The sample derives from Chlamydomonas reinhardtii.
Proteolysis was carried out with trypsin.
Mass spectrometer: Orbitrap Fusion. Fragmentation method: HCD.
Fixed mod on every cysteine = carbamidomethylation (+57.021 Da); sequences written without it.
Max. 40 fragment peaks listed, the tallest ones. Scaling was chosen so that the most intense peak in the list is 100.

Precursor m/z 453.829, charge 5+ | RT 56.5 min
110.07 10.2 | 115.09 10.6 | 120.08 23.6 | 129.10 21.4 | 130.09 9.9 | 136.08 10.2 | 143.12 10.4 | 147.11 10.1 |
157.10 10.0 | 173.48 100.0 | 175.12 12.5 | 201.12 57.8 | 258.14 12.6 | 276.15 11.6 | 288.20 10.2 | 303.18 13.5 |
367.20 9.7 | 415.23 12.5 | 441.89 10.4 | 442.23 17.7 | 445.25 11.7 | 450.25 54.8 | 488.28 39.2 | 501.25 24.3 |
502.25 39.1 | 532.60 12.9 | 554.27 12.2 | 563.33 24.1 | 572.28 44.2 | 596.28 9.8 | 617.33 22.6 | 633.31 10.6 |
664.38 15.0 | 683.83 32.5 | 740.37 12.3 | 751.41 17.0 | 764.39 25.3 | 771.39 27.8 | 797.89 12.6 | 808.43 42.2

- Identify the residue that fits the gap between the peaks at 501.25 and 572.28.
  A gap of 71.03 fits alanine (A), residue mass 71.04.

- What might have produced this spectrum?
  1) KGWEAVDLTNDHKPTAPEEK - 99%

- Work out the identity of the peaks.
  imm. H 110.07; y1-H2O 129.10; y1-NH3 130.09; y1 147.11; y2-H2O 258.14; y2 276.15; y8++ 450.25; b4 501.25; y4 502.25; b5-H2O 554.27; b5 572.28; y11++ 633.31; y13++ 740.37; y7 771.39; y14++ 797.89
Probable co-eluting peptide: VGSTIFGAR, charge 2, m/z 454.25; its peaks: b2 157.10; y1 175.12; y3 303.18; y5 563.33; y6 664.38; y7 751.41; y8 808.43